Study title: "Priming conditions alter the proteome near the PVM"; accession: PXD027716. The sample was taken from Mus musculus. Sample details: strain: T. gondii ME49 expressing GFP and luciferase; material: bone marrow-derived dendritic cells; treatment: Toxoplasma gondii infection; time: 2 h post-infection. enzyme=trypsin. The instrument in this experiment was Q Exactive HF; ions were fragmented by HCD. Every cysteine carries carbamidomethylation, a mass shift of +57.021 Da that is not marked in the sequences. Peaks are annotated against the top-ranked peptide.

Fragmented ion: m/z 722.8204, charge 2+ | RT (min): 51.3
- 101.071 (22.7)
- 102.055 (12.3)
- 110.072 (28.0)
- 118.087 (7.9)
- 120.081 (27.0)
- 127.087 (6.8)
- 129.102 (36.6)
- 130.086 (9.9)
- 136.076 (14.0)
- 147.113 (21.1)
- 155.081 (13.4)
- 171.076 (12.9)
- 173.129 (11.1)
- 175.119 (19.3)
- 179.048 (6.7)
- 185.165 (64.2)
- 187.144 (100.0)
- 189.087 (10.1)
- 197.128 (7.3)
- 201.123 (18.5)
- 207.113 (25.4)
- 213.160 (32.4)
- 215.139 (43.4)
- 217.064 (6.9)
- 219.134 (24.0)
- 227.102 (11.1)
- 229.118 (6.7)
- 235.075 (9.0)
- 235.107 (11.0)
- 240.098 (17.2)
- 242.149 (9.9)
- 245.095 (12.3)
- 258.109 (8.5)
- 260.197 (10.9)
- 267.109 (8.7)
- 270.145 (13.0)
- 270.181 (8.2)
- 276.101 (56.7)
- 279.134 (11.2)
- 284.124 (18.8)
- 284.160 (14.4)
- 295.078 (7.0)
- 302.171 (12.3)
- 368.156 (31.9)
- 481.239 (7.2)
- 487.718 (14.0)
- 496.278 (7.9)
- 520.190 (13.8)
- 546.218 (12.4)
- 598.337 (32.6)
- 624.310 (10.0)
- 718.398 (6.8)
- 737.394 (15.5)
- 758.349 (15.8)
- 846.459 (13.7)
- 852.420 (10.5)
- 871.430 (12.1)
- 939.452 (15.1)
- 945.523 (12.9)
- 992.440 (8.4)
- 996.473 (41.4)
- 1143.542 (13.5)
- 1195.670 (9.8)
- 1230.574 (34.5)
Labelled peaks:
102.055 imm. E
118.087 y1
120.081 imm. F
185.165 a2
201.123 y2-H2O
213.160 b2
219.134 y2
270.181 b3
496.278 b5
992.440 b9
Leading candidate: IVGPEFDSM(+15.99)M(+15.99)STV
ID confidence: near certain
Modified residues: oxidation on M9 and oxidation on M10; Molecular formula: C61H97N13O23S2; Error: +0.1 ppm; Share of listed intensity explained: 18%; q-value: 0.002; Source protein: Signal transducer and activator of transcription 1 (Stat1, P42225); Protein positions: 737-749
Likely co-fragmented peptide: TLSFGSDLNYATR (2+), giving y1 175.119, b2 215.139, b3 302.171, y5 624.310, y6 737.394, y7 852.420, y8 939.452, y9 996.473, y10 1143.542, y11 1230.574